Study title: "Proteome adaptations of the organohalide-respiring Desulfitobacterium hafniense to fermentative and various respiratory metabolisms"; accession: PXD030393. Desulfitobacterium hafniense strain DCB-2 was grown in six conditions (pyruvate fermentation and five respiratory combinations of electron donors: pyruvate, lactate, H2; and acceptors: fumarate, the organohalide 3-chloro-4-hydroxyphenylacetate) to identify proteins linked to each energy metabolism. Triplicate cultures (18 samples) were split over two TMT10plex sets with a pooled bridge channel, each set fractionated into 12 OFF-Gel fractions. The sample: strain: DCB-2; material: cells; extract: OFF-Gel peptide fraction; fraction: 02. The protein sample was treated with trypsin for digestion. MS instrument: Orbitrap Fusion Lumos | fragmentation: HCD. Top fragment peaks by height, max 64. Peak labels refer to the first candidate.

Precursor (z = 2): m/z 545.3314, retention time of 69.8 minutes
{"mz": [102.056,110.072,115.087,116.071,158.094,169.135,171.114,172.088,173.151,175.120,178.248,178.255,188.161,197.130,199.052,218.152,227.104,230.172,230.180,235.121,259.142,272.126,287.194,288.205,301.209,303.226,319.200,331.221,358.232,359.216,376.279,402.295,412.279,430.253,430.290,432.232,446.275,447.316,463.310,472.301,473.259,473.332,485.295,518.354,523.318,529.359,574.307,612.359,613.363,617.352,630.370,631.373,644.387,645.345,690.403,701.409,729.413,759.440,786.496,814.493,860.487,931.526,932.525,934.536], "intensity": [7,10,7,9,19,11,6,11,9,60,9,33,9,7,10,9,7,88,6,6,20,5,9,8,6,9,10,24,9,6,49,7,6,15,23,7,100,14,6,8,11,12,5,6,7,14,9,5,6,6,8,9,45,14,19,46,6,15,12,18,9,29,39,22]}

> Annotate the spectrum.
| m/z | ion |
|---|---|
| 175.120 | y1 +R |
| 446.275 | y4 +GLT |
| 759.440 | y7 +VVD |
| 331.221 | b1 +(tmt)-T |
| 430.290 | b2 +V |
| 529.359 | b3 +V |
| 644.387 | b4 +D |
| 701.409 | b5 +G |
| 814.493 | b6 +L |
| 158.094 | y1-NH3 |
| 259.142 | y2-NH3 |
| 412.279 | b2-H2O |
| 303.226 | a1 |
| 402.295 | a2 |
| 786.496 | a6 |
| 272.126 | int(VDG) |
| 230.172 | intact tag |

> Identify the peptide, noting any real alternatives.
(tmt)-TVVDGLTR (firm)

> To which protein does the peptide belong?
Cell division protein (Dhaf_2994, B8FYU4), residues 169 to 176.